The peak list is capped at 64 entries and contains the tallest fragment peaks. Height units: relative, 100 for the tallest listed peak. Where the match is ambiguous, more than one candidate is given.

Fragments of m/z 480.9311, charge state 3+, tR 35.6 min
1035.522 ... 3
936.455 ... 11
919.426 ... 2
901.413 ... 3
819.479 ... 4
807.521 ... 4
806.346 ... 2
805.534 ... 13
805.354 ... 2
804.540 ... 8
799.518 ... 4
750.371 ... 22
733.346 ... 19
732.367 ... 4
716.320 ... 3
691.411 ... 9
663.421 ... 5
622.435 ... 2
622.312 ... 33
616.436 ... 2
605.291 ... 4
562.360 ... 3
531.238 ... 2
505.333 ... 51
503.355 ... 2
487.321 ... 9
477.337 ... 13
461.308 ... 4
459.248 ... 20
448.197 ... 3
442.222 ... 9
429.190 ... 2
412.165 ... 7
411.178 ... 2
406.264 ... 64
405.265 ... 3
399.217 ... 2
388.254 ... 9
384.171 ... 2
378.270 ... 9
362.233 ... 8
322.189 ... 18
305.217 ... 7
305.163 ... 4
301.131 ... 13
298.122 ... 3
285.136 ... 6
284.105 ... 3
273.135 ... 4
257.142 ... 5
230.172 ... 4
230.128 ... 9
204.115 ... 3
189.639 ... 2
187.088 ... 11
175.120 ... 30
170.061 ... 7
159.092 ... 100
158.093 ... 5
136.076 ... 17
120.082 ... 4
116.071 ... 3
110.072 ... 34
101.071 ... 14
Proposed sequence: (+304.21)-TVWQYHFR
Match confidence: secure
Chemical formula: C63[13C]7H98N16[15N]2O15
Calculated monoisotopic mass: 1439.7635 Da
Precursor error: +5.6 ppm
Backbone bonds with an ion: 7 of 7
Precursor neutral mass: 1439.771 Da
Peak identities: 101.071 = immonium Q, 110.072 = immonium H, 120.082 = immonium F, 136.076 = immonium Y, 158.093 = y1-NH3, 159.092 = immonium W, 175.120 = y1, 230.128 = y3(2+), 257.142 = int HF-CO, 273.135 = int YH-CO, 285.136 = int HF, 301.131 = int YH, 305.163 = y2-NH3, 305.217 = cleaved tag, 322.189 = y2, 378.270 = a1, 406.264 = b1, 429.190 = int QYH, 442.222 = y3-NH3, 448.197 = int YHF, 459.248 = y3, 477.337 = a2, 487.321 = b2-H2O, 505.333 = b2, 605.291 = y4-NH3, 622.312 = y4, 663.421 = a3, 691.411 = b3, 733.346 = y5-NH3, 750.371 = y5, 819.479 = b4, 919.426 = y6-NH3, 936.455 = y6, 1035.522 = y7

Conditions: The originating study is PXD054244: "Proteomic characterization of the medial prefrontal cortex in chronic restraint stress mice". Sample: Mus musculus. Chronic restraint stress was used to model depression in mice, and proteins of the medial prefrontal cortex were compared between stressed and control mice by TMT-labelled quantitative proteomics. Differential proteins were analysed for functional enrichment, pointing to synaptic function, autophagy and Wnt2b/beta-catenin signalling. Sample conditions: material: medial prefrontal cortex. Peptides were generated by digestion with trypsin. The peptides were measured on Orbitrap Fusion Lumos.